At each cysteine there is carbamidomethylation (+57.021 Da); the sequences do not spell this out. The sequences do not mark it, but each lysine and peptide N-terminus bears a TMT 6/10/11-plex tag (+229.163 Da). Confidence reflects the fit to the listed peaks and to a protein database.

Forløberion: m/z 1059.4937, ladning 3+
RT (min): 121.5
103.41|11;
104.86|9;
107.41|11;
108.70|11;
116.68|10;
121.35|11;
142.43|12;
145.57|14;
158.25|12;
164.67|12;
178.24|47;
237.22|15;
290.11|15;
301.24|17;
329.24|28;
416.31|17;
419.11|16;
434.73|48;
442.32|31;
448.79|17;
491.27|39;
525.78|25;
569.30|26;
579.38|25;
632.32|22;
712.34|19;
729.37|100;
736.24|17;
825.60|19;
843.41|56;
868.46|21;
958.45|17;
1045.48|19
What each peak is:
y5: 632.32
y6: 729.37
y7: 843.41
y9: 1045.48
b1: 329.24
b2: 442.32
b3: 579.38
b5: 868.46
b5(2+): 434.73
b6(2+): 491.27
y6-NH3: 712.34
b7-H2O(2+): 525.78
b8-H2O(2+): 569.30
a1: 301.24
Shortlist:
* VIHCELSSIDDNTMTWSDNPPLCSR - strong
Formula: C130[13C]4H211N36[15N]O46S3
Explained intensity: 62%
Backbone bonds with an ion: 9 of 24
Protein match: Sushi domain-containing protein (LOC102899273, A0ABI7W8L8)
Location: 143-167
Neutral mass: 3175.459 Da

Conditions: The analysed material came from Felis catus. Sample conditions: material: kidney medulla. Enzyme used for proteolysis: trypsin. Measured on Orbitrap Fusion Lumos.